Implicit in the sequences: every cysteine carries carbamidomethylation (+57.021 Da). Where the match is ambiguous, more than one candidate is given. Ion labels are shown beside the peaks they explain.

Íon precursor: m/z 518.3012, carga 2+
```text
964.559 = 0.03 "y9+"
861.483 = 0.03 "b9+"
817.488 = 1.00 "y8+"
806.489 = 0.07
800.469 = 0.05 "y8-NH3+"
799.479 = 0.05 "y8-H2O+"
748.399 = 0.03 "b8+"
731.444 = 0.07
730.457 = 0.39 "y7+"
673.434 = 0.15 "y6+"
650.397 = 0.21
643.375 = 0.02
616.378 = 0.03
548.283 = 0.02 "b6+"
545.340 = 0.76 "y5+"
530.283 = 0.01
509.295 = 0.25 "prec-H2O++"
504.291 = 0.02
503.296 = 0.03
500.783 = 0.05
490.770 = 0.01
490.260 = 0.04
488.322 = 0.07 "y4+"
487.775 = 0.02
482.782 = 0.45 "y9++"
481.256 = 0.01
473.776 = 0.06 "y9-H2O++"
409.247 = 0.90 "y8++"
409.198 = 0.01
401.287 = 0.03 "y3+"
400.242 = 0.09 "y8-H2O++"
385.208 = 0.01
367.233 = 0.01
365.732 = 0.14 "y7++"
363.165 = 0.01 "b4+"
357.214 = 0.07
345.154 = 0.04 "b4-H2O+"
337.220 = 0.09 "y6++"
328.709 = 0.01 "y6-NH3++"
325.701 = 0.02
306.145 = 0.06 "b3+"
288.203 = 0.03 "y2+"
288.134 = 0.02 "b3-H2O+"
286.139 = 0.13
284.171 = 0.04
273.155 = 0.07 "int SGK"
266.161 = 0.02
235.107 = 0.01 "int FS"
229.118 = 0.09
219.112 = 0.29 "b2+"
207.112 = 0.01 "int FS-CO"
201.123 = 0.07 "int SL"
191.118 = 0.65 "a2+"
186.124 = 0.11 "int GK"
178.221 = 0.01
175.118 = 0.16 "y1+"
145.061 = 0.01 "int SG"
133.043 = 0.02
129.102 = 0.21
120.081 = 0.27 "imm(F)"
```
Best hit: AFSGKGSLIR
Assignment confidence: secure
Formula: C46H78N14O13
Calculated monoisotopic mass: 1034.5873 Da
Error: +0.5 ppm
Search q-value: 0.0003
Measured neutral mass: 1034.588 Da
Order taken from the database: none
Probably mixed in: VEGVPVAVHK/2 at m/z 517.80, with b2+ 229.118, y2+ 284.171, b3+ 286.139, b4+ 385.208, y6+ 650.397, y8+ 806.489

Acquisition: Sample details: run type: standard; material: synthetic tryptic peptide pool. Spectra from Orbitrap Fusion ETD, fragmentation method HCD. No biological sample was used; the peptides were synthesised.